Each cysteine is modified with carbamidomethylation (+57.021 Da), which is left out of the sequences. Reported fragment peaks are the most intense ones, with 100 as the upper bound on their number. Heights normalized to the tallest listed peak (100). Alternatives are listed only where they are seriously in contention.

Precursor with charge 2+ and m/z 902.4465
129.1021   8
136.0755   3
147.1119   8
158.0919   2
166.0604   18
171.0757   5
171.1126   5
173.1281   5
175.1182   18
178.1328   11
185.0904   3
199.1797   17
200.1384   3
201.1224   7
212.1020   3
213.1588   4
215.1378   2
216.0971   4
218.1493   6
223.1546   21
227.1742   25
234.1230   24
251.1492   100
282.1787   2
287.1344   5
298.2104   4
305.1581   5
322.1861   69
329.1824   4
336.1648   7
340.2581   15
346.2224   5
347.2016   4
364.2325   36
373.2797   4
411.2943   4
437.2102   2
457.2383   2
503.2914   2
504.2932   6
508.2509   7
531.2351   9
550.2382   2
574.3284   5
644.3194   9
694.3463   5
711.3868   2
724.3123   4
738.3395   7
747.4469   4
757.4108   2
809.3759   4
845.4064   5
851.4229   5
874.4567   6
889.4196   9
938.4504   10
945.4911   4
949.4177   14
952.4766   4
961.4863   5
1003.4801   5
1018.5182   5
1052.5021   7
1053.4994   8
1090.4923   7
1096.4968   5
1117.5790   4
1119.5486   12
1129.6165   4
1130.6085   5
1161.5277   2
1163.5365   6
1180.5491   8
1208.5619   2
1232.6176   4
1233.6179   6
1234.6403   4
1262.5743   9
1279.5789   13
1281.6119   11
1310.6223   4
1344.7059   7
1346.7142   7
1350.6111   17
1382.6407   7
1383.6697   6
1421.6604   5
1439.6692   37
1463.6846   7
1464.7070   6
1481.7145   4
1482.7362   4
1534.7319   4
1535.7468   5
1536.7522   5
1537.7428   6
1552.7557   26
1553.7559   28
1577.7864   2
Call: LHLGTTQNSLTEADFR at M+1
Posterior probability: 90%
PTMs: none; Molecular formula: C77H123N23O27; Calculated mass: 1801.8959 Da; Intensity explained: 55%; From protein: Vacuolar protein sorting-associated protein 4B (VPS4B, O75351); Precursor neutral mass: 1802.878 Da (M+1 peak)
Ion assignments: [(251.1492, "b2"), (322.1861, "y2"), (1439.6692, "y13"), (364.2325, "b3"), (1553.7559, "y14 iso1"), (1552.7557, "y14"), (223.1546, "a2"), (175.1182, "y1"), (1281.6119, "y11"), (938.4504, "y8"), (1053.4994, "y9 iso1"), (1180.5491, "y10"), (1382.6407, "y12"), (201.1224, "int. SL"), (738.3395, "y6"), (1463.6846, "b14-H2O"), (1052.5021, "y9"), (508.2509, "y4"), (1537.7428, "y14-NH3 iso2"), (1464.7070, "b14-NH3"), (504.2932, "b5-H2O"), (1163.5365, "y10-NH3"), (1536.7522, "y14-NH3 iso1"), (171.1126, "int. LG"), (173.1281, "int. SL-CO"), (1421.6604, "y13-H2O"), (346.2224, "b3-H2O"), (845.4064, "y15++"), (851.4229, "y7"), (305.1581, "y2-NH3"), (1535.7468, "y14-NH3"), (1481.7145, "b14"), (952.4766, "b9"), (1534.7319, "y14-H2O"), (158.0919, "y1-NH3"), (215.1378, "int. LT"), (437.2102, "y3")]

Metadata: The sample analysed here came from Homo sapiens. Sample details: material: colon mucosa biopsy; clinical group: rheumatoid arthritis, gastrointestinal healthy; method: label-free LC-MS/MS, Q Exactive Plus, positive DDA. Digest: trypsin. Fragmentation by HCD.